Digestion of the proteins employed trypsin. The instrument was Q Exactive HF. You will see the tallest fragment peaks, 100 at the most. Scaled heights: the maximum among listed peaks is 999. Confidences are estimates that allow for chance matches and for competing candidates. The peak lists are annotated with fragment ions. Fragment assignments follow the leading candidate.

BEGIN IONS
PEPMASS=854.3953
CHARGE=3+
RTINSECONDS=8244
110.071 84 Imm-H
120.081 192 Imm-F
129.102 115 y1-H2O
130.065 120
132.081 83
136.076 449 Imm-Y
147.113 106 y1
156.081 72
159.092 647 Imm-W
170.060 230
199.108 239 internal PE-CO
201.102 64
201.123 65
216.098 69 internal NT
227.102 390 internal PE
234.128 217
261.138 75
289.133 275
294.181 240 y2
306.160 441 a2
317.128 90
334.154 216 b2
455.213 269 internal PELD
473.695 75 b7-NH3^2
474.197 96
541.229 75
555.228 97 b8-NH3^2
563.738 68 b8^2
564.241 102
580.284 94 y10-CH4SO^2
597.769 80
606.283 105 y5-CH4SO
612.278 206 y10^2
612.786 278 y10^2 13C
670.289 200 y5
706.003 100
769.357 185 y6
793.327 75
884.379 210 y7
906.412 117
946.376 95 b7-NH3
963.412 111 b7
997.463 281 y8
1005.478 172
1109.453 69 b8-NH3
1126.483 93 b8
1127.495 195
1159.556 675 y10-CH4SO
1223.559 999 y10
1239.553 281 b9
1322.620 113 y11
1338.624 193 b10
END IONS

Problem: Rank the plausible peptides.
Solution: WFNTNYHYIVPELDVNM(+15.99)DFK
Reliability: near certain

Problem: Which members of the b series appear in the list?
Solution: b2, b7, b8, b9 and b10.

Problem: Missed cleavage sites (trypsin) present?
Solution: Missed sites: 0.

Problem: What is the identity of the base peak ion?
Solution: The ion y10 accounts for m/z 1223.559: the last 10 residues (PELDVNMDFK), charge 1+.

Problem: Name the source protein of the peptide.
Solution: 5-methyltetrahydropteroyltriglutamate--homocysteine methyltransferase (metE, B9L8D5, Nautilia profundicola), residues 110 to 129.